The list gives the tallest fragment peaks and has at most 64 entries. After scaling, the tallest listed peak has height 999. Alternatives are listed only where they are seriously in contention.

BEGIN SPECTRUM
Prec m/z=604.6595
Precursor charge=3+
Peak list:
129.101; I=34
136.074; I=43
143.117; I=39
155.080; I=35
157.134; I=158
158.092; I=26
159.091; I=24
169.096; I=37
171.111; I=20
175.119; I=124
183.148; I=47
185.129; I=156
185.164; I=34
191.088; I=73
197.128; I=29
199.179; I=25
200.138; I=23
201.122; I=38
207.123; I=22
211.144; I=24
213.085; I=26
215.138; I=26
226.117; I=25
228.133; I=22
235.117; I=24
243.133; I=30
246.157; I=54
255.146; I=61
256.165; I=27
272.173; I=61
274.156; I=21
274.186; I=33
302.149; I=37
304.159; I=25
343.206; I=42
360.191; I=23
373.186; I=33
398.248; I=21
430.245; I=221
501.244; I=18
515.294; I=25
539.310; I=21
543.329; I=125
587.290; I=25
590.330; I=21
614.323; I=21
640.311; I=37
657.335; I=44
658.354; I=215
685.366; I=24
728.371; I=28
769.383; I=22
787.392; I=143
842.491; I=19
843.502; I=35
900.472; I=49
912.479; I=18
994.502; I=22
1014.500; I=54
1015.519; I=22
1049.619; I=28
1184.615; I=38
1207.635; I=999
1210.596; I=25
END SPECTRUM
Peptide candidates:
  AIAPGFAGINLEDISAPR [confident, 99%]
Formula: C81H130N22O25
Calculated monoisotopic mass: 1810.9577 Da
Precursor mass error: -0.6 ppm
Explained intensity: 41%
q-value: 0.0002
Organism: Streptomyces rimosus
Observed mass: 1810.957 Da
Order taken from the database: A1-I2, P4-A7, I9-N10
Peak labels:
- y1, 175.119
- y2, 272.173
- y3, 343.206
- y4, 430.245
- y5, 543.329
- y6, 658.354
- y7, 787.392
- y8, 900.472
- y11, 1184.615
- b2, 185.129
- b3, 256.165
- b8, 685.366
- b10, 912.479
- y1-NH3, 158.092
- y2-NH3, 255.146
- y7-H2O, 769.383
- a2, 157.134
- internal APG, 226.117
- internal PGF, 302.149
- internal APGF, 373.186

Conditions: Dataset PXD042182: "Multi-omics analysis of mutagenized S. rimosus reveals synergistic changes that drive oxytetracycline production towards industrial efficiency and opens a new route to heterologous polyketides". This one is from Streptomyces rimosus subsp. rimosus. The sample: material: cells. Digested with trypsin. Spectra were acquired on Q Exactive HF. Fragments with a clear isotope pattern were recalculated as singly charged ions.